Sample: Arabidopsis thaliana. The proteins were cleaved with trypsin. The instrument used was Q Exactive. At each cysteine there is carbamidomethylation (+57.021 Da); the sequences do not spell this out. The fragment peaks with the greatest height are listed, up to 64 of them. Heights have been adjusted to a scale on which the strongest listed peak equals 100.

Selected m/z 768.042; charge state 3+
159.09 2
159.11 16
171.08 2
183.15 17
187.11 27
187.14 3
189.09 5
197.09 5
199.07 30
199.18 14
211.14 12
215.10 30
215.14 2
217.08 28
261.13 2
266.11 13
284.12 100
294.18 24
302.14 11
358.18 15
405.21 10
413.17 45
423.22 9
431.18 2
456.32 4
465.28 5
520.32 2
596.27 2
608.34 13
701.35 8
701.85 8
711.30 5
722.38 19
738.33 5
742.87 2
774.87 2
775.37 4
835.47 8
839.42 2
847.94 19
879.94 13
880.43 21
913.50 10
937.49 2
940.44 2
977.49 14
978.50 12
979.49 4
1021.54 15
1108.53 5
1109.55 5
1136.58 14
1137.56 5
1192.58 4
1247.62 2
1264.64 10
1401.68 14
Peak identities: y2 = 294.18, y3 = 423.22, y5 = 608.34, y6 = 722.38, y7 = 835.47, y8 = 1021.54, y9 = 1136.58, y10 = 1264.64, y11 = 1401.68, y11^2 = 701.35, y12^2 = 774.87, y14^2 = 879.94, b2 = 215.10, b3 = 302.14, b4 = 431.18, b16^2 = 940.44, y3-18 = 405.21, y10-17 = 1247.62, y12-64^2 = 742.87, y14-64^2 = 847.94, b2-18 = 197.09, b3-18 = 284.12, b4-18 = 413.17, a2 = 187.11, internal LP-28 = 183.15, internal SE-28 = 189.09, internal SE-18 = 199.07, internal LP = 211.14, internal SE = 217.08, internal IM[+15.9949] = 261.13, internal PIM[+15.9949] = 358.18, internal PIM[+15.9949]HQD = 738.33, immonium W = 159.09, y11^2 isotope = 701.85
Proposed peptides:
  [+27.9949]-SVSELPIM[+15.9949]HQDWLNGKEFK | 85%
  another sequence or form | 15%
Mods: formylation on the N-terminus and oxidation on M8 | Molecular formula: C103H156N26O32S | Calculated mass: 2301.1100 Da | Explained intensity: 77% | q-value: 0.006